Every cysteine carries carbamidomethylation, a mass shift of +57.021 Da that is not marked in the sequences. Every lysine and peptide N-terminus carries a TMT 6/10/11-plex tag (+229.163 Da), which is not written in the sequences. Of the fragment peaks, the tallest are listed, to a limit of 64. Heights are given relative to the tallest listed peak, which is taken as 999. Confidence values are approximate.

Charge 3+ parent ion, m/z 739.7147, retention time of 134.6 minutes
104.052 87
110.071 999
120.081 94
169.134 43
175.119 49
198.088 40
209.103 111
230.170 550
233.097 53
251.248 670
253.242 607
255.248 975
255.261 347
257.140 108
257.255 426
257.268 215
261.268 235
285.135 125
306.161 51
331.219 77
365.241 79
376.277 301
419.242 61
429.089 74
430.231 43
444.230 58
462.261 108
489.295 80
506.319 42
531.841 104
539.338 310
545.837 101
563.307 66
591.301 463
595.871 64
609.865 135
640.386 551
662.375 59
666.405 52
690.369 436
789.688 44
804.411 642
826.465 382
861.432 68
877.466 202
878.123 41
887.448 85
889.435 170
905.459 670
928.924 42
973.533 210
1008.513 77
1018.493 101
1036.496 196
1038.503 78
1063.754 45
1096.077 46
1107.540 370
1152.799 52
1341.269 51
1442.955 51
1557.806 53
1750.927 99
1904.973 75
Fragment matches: 104.052 imm. M, 110.071 imm. H, 120.081 imm. F, 209.103 internal AH, 230.170 whole tag, 233.097 internal TM, 257.140 internal HF-CO, 285.135 internal HF, 331.219 b1, 376.277 y1, 462.261 b2, 539.338 y2, 563.307 a3, 591.301 b3, 640.386 y3, 662.375 a4, 690.369 b4, 804.411 b5, 826.465 y4, 877.466 a6, 887.448 b6-H2O, 905.459 b6, 973.533 y5, 1018.493 b7-H2O, 1036.496 b7, 1107.540 b8
Rank 1: TMEVNTMAHFWTYK [0.99]
Modifications: only the fixed ones | Molecular formula: C96[13C]8H155N21[15N]2O26S2 | Precursor mass error: +2.6 ppm | Bonds covered: 13 of 13 | Observed mass: 2216.122 Da | Residues the ladder does not order: none

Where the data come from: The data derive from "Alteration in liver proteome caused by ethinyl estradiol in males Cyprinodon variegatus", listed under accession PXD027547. The sample analysed here came from Cyprinodon variegatus. Sample details: run type: fraction series; material: liver; sex: male; TMT mix: 5 ethinyl estradiol 100 ng/L pools and 5 solvent control (DMSO) pools; time: 7 days exposure. Peptides were generated by digestion with trypsin. For these measurements the instrument was LTQ Orbitrap Elite.